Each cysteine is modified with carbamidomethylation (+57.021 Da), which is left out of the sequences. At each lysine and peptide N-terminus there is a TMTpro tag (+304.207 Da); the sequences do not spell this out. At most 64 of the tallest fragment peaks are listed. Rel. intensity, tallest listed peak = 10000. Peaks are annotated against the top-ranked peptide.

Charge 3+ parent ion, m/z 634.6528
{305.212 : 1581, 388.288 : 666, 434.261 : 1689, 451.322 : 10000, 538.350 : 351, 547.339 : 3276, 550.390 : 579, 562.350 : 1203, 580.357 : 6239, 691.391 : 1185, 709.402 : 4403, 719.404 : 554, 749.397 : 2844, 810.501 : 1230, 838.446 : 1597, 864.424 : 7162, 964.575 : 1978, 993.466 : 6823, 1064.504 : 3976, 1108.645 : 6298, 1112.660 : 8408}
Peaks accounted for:
305.212  tag ion
451.322  y1
547.339  b2
562.350  y2-18
580.357  y2
691.391  y3-18
709.402  y3
749.397  b4
838.446  y4
864.424  b5
993.466  b6
1064.504  b7
Likeliest peptide: EISDDEAEEEK
Conf.: firm, 99%
Close rivals: none in contention
Modified residues: only the fixed ones
Elemental formula: C67[13C]14H130N14[15N]4O33
Mass error: -1.7 ppm
Matched intensity: 70%
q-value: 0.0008
Precursor neutral mass: 1900.937 Da

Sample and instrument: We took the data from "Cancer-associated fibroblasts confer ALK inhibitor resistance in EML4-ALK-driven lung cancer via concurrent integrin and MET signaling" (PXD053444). Sample species: Homo sapiens. Experimental condition: run type: fraction series; extract: whole proteome (no phospho-enrichment); tmt channels: vehicle (DMSO) or ALK inhibitor (AL1), monoculture or coculture with fibroblasts, 4 replicates each; fraction: 19. Proteolysis: trypsin. Analysis was carried out on Q Exactive.